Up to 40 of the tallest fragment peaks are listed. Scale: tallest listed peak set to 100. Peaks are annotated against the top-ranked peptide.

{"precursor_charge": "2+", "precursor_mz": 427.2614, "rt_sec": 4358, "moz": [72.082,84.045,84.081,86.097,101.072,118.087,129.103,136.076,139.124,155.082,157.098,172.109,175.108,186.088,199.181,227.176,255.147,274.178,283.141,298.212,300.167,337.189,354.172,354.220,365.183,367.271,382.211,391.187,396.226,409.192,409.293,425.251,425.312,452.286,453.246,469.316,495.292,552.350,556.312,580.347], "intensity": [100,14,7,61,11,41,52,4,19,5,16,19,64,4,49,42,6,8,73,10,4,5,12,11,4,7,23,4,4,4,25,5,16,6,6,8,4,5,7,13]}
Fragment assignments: 118.087 y1 | 175.108 y2 | 274.178 y3 | 556.312 y6 | 227.176 b2 | 298.212 b3 | 452.286 b5 | 580.347 b6 | 157.098 y2-H2O | 199.181 a2 | 552.350 a6 | 155.082 int PG | 186.088 int GQ | 283.141 int PGQ | 382.211 int PGQV | 72.082 V immonium | 84.045 Q-NH3 immonium | 86.097 L/I immonium | 101.072 Q immonium
Matches:
1. LLAPGQVGV: confident, 99%
Chemical formula: C39H68N10O11
Calculated monoisotopic mass: 852.5069 Da
Error: +1.6 ppm
Matched intensity: 71%
Backbone bonds with an ion: 6 of 8
From protein: Protein capicua homolog (CIC, Q96RK0)
Protein's organism: Homo sapiens
Precursor neutral mass: 852.508 Da
Order not shown by the fragments: P4-G5

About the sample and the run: Taxonomy: Homo sapiens. Sample conditions: extract: MHC class I immunoprecipitated peptides. Proteolytic digestion was not part of the sample preparation. MS instrument: orbitrap.